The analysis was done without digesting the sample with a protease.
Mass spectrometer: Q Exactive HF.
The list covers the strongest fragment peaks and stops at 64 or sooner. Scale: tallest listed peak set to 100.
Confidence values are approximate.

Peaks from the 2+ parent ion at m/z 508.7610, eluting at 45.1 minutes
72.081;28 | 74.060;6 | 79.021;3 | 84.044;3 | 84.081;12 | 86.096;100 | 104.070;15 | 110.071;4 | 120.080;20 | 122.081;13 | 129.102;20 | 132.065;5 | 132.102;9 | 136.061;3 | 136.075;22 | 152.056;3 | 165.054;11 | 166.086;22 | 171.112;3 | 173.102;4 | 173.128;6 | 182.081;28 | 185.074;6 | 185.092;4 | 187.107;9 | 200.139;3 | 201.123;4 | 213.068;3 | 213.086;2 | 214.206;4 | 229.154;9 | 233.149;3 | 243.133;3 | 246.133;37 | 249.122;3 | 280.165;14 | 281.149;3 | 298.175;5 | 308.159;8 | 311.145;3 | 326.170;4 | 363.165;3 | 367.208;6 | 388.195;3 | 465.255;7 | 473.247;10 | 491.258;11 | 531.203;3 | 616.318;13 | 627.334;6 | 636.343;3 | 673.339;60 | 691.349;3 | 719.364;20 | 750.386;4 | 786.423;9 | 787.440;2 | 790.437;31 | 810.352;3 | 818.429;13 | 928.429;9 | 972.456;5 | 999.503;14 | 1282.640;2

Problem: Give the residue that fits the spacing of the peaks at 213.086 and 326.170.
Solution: Between the peaks lies a gap of 113.084, matching leucine or isoleucine (L/I), for which the residue mass is 113.084.

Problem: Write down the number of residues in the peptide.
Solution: Its length is 9 residues.

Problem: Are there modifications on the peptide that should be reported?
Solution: Yes. To report: cyclisation to pyroglutamate on the N-terminus.

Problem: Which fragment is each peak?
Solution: imm(T) (74.060), a1 (84.044), imm(L/I) (86.096), imm(F) (120.080), y1 (166.086), a2 (185.092), b2 (213.086), y2-H2O (249.122), a3 (298.175), b3-H2O (308.159), b3 (326.170), y3-H2O (363.165), y5-H2O (616.318), b6 (636.343), y6-H2O (673.339), y6 (691.349), b7 (750.386), y7-H2O (786.423)

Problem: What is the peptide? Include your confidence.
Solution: (pyro)-QTIGPRNTF
P(correct): 0.98

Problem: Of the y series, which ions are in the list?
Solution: y1 and y6.

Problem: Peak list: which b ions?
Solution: b2, b3, b6 and b7.